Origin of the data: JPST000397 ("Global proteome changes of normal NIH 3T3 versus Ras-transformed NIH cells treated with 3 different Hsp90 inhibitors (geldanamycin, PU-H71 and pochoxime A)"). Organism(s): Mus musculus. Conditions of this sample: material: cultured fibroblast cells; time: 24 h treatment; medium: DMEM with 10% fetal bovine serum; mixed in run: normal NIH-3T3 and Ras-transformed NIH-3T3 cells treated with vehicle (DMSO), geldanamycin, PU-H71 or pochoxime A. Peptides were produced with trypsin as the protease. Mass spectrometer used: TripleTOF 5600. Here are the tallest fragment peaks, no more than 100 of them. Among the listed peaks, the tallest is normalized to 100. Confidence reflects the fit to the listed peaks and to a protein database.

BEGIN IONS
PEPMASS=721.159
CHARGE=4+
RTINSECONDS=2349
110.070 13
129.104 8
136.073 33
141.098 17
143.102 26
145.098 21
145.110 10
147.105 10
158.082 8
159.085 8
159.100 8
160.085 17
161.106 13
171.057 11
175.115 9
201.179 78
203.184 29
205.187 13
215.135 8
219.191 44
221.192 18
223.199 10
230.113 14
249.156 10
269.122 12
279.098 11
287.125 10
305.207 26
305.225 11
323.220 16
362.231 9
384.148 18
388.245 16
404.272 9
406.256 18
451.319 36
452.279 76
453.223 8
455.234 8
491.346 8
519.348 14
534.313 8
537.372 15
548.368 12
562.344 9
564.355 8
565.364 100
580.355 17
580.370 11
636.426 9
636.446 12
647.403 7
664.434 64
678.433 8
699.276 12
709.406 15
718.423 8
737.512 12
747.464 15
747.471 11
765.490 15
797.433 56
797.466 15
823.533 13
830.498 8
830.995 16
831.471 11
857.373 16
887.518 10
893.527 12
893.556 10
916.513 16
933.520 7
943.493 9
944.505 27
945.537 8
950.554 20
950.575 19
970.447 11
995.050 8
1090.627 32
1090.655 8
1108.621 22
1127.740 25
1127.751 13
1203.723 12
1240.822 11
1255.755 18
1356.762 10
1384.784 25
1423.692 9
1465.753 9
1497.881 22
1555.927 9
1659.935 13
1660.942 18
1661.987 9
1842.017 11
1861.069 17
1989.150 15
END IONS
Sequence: [iTRAQ8plex]-FLVTQGASIYIENK[iTRAQ8plex]EEK[iTRAQ8plex], near certain, 99%
Mods: an iTRAQ 8-plex tag on the N-terminus, an iTRAQ 8-plex tag on K14 and an iTRAQ 8-plex tag on K17; Molecular formula: C110[13C]21H213N30[15N]3O38; Backbone bonds with an ion: 15 of 16; Protein match: 26S proteasome non-ATPase regulatory subunit 10 (Psmd10, Q9Z2X2); Residues: 190-206; Taxon: Mus musculus; Precursor neutral mass: 2880.607 Da; Stretches of unproven order: N13-K14
Assigned peaks:
Y immonium	136.073
y1	451.319
b1	452.279
a2	537.372
y2-18	562.344
b2	565.364
y2	580.355
a3	636.446
b3	664.434
y3	709.406
b4-18	747.471
b4	765.490
y9^2	887.518
b5	893.527
b6-17	933.520
b6	950.554
y12^2	995.050
b8-18	1090.627
b8	1108.621
b9-18	1203.723
y5	1255.755
b10	1384.784
b11	1497.881
y8	1660.942
y10	1861.069
y12	1989.150